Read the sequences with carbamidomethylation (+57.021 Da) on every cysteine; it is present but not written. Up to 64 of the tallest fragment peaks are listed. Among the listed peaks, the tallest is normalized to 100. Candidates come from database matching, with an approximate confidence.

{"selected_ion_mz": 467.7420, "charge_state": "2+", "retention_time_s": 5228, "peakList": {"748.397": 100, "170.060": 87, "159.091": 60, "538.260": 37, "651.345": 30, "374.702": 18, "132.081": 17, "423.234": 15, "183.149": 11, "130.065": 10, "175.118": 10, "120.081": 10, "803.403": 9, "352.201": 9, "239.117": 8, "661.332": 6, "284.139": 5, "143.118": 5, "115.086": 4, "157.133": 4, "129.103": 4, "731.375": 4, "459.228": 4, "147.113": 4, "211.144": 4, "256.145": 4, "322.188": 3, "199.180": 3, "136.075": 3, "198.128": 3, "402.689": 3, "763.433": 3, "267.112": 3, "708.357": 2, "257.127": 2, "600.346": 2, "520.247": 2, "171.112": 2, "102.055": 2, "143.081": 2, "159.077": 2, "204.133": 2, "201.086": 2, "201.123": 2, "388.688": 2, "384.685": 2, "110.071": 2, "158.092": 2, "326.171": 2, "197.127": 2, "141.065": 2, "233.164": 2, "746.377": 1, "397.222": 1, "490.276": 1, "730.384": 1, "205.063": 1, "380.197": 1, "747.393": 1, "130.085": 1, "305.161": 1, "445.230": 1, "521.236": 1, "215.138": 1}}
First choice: WPIDTFR
Probability: 99%
Modifications: none; Elemental formula: C45H63N11O11; Calculated mass: 933.4709 Da; Bonds covered: 6 of 6; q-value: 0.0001; Measured neutral mass: 933.469 Da; Order not shown by the fragments: none
Peak labels: 120.08 = imm F, 158.09 = y_1-NH3, 159.09 = imm W, 175.12 = y_1, 183.15 = int(PI-CO), 211.14 = int(PI), 256.15 = a_2, 284.14 = b_2, 305.16 = y_2-NH3, 322.19 = y_2, 326.17 = int(PID), 374.70 = y_6(2+), 397.22 = b_3, 423.23 = y_3, 459.23 = precursor-NH3(2+), 520.25 = y_4-H2O, 521.24 = y_4-NH3, 538.26 = y_4, 651.35 = y_5, 730.38 = y_6-H2O, 731.38 = y_6-NH3, 748.40 = y_6

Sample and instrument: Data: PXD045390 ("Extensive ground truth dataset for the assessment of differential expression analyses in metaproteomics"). Protein cleavage by trypsin. Instrument: Orbitrap Exploris 480, HCD.